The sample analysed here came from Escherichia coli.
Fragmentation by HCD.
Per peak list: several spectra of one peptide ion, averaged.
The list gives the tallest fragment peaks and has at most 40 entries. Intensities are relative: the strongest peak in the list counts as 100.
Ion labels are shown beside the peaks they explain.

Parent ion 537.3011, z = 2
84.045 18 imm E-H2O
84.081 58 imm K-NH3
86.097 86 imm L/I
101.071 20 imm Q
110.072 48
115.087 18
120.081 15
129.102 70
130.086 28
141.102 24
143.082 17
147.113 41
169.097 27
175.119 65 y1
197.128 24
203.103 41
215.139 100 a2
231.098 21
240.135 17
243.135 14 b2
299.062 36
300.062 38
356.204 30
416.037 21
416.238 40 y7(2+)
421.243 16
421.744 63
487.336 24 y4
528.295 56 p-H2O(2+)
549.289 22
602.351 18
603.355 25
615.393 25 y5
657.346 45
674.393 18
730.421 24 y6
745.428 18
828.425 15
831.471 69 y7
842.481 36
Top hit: EITDQAIKR (very strong)
Intensity explained: 43%
Bonds covered: 5 of 8
Protein: Type I restriction enzyme EcoKI endonuclease subunit (hsdR, P08956)
Protein positions: 228-236